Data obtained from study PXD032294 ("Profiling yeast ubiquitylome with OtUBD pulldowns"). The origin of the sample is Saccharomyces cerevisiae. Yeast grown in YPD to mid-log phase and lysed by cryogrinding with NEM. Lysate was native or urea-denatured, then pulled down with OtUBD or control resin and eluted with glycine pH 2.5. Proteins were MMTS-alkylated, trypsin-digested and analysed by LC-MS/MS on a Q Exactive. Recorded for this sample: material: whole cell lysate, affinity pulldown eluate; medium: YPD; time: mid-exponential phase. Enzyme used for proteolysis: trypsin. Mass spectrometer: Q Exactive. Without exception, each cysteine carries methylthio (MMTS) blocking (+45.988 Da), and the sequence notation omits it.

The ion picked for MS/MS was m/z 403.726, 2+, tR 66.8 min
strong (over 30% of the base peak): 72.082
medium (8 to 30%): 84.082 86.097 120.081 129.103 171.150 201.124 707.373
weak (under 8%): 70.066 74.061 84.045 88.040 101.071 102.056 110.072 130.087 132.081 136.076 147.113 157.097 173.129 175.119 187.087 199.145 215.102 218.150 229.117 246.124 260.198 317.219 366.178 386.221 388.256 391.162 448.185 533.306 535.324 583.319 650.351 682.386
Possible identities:
1. VGDFAGIK - 0.90
Elemental formula: C37H59N9O11; Calculated monoisotopic mass: 805.4334 Da; Bond coverage: 7 of 7; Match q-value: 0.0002; Taxon: Saccharomyces cerevisiae
Annotated peaks: imm(V) at 72.08, imm(K-NH3) at 84.08, imm(L/I) at 86.10, imm(D) at 88.04, imm(F) at 120.08, a2 at 129.10, y1-NH3 at 130.09, y1 at 147.11, b2 at 157.10, y2 at 260.20, y3 at 317.22, y4 at 388.26, int(GDFA) at 391.16, y5 at 535.32, y6 at 650.35, y7 at 707.37